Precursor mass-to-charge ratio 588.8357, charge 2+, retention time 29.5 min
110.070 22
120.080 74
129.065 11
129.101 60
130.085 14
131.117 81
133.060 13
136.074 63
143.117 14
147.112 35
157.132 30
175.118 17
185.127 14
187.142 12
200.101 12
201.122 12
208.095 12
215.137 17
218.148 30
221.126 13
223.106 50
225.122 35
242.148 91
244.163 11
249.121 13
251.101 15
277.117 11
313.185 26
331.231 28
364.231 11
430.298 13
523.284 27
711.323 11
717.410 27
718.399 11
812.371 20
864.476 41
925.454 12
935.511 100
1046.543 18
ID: IQAFEGTVIAK [very high, 99%]
PTMs: none
Molecular formula: C54H89N13O16
Calculated mass: 1175.6550 Da
Bond coverage: 7 of 10
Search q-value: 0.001
Residues the ladder does not order: I1-Q2, E5-T7
Assignments: 120.080 [Imm-F], 129.101 [y1-H2O], 130.085 [y1-NH3], 147.112 [y1], 157.132 [int IA-CO], 185.127 [int IA], 200.101 [int QA], 201.122 [y2-NH3], 218.148 [y2], 225.122 [b2-NH3], 242.148 [b2], 249.121 [int FE-CO], 277.117 [int FE], 313.185 [b3], 331.231 [y3], 430.298 [y4], 523.284 [y10-H2O 2+], 717.410 [y7], 864.476 [y8], 935.511 [y9], 1046.543 [y10-NH3]

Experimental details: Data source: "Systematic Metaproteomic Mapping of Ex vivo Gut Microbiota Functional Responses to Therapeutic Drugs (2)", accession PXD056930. Sample conditions: organism: human gut metagenome; material: feces (ex vivo cultured gut microbiota). Proteolysis: trypsin. Instrument: Orbitrap Exploris 480, HCD.